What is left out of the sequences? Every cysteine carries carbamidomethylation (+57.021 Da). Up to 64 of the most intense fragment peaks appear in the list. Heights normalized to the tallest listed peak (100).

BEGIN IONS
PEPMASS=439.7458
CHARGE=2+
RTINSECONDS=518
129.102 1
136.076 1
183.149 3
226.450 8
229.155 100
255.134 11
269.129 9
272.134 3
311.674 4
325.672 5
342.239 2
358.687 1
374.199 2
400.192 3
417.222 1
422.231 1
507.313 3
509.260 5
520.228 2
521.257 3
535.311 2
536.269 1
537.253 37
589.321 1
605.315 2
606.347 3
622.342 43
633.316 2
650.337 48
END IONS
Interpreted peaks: y2 229.155; y3 342.239; b2 272.134; b3 400.192; b4 537.253; b4^2 269.129; b5 650.337; b5^2 325.672; b6^2 374.199; b4-NH3 520.228; b5-NH3 633.316; a4 509.260; a5 622.342; internal RQHL 535.311
Proposed peptide: DRQHLPL, 0.95
Monoisotopic mass: 877.4770 Da
Precursor error: +0.1 ppm
Explained intensity: 85%
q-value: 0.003
Order taken from the database: D1-R2

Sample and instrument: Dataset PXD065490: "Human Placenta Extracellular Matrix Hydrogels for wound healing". The sample comes from Homo sapiens. Recorded for this sample: material: decellularized placental extracellular matrix. Protein cleavage by trypsin. Spectrometer: Orbitrap Exploris 480.